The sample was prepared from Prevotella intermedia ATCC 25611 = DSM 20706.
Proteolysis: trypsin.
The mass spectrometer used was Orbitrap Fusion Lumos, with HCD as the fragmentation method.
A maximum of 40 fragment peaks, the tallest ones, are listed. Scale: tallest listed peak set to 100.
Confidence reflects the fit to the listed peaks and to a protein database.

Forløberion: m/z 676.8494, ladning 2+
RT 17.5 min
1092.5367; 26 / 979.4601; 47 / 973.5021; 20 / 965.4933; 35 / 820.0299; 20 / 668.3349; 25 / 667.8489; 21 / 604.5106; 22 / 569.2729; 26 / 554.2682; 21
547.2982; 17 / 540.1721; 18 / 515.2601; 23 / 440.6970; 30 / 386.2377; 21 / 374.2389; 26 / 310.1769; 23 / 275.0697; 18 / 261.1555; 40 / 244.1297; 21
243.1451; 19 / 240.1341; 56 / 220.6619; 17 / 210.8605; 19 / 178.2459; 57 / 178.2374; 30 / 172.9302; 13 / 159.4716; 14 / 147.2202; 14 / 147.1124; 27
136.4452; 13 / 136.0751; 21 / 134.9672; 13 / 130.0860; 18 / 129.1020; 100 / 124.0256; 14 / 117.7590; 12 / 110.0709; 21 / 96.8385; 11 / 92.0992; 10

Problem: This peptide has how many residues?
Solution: Its length is 12 residues.

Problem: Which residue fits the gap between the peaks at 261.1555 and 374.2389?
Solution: The spacing comes out at 113.0834. That corresponds to leucine or isoleucine (L/I), residue mass 113.0841.

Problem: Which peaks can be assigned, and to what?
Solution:
110.0709	immonium H
129.1020	y1-H2O+
130.0860	y1-NH3+
147.1124	y1+
243.1451	b2+
244.1297	y2-NH3+
261.1555	y2+
374.2389	y3+
440.6970	b8++
667.8489	precursor-H2O++
668.3349	precursor-NH3++
973.5021	y9+
979.4601	b9+
1092.5367	b10+

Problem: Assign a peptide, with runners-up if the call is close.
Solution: KNHEGANEVINK
ID confidence: very high